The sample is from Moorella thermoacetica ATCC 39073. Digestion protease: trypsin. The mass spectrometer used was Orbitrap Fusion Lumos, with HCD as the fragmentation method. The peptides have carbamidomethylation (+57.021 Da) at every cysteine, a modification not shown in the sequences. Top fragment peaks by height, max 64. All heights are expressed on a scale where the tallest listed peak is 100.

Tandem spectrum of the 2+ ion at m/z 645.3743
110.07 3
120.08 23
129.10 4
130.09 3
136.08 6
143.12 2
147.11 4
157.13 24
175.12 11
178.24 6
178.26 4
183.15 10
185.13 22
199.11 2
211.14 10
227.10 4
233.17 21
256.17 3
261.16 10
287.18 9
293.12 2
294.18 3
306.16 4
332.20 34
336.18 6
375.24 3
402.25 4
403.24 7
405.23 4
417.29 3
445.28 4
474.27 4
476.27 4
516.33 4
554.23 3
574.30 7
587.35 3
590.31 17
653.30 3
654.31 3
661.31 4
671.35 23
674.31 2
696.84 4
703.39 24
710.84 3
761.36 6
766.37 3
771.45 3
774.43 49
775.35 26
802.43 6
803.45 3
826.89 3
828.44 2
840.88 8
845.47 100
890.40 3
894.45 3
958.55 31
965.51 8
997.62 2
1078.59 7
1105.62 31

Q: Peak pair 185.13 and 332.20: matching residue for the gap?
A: The gap is 147.07, which matches phenylalanine (F), residue mass 147.07.

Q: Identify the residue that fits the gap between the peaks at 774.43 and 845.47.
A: Observed 71.04, residue mass 71.04, matched to alanine (A).

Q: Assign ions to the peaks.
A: y1 (175.12) | y2 (306.16) | y3 (405.23) | y4 (476.27) | y5 (590.31) | y6 (703.39) | y7 (774.43) | y8 (845.47) | y9 (958.55) | y10 (1105.62) | b2 (185.13) | b3 (332.20) | b4 (445.28) | b6 (587.35) | y8-NH3 (828.44) | a2 (157.13) | a4 (417.29) | internal IF-CO (233.17) | internal IAA (256.17) | internal IF (261.16) | internal FIAA (403.24) | imm(F) (120.08)

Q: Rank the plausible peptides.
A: AIFIAALNAVMR, confident

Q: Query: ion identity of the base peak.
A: The peak at m/z 845.47 belongs to y8, i.e. the last 8 residues (AALNAVMR), charge 1+.

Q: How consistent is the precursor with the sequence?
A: The expected m/z is 645.3736, making the error +1.1 ppm.